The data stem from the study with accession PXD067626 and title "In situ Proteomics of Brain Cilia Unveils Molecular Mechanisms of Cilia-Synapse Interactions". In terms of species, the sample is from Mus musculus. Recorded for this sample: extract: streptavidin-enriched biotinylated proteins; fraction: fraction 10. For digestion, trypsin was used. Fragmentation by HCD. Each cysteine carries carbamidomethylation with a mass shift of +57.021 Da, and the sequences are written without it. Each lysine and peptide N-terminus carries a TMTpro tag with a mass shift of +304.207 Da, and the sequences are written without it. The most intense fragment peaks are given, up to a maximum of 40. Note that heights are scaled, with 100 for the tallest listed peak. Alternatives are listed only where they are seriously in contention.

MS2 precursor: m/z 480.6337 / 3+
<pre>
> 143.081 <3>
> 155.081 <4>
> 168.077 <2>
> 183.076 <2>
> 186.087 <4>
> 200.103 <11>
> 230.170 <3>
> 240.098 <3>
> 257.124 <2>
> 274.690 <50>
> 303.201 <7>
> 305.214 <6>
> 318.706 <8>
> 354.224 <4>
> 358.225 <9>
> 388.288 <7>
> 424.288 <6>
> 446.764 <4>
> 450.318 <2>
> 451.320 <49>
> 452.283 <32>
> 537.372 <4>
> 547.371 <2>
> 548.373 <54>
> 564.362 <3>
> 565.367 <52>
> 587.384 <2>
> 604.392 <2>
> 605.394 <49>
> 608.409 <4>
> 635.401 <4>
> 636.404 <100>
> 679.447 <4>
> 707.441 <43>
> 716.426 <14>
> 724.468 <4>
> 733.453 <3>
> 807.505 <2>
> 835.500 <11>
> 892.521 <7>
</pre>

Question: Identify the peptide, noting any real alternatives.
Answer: FIAAQGPK
Confidence in the match: 99%
Lower-ranked matches: none

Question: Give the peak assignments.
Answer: 143.081: int(AA), 155.081: int(GP), 186.087: int(QG), 200.103: int(AQ), 257.124: int(AQG), 274.690: y2++, 303.201: y3++, 305.214: tag ion, 424.288: a1, 451.320: y1, 452.283: b1, 537.372: a2, 548.373: y2, 565.367: b2, 587.384: y3-H2O, 605.394: y3, 608.409: a3, 636.404: b3, 679.447: a4, 707.441: b4, 716.426: y4-NH3, 733.453: y4, 807.505: a5, 835.500: b5, 892.521: b6

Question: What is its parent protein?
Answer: Receptor-type tyrosine-protein phosphatase alpha (Ptpra, P18052), residues 337 to 344; number of other genes with the same peptide: 1.

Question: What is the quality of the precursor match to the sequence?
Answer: 0.0 ppm, based on a calculated m/z of 480.6337.

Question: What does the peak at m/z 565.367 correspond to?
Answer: The m/z 565.367 peak is b2, meaning the first 2 residues (FI), charge 1+.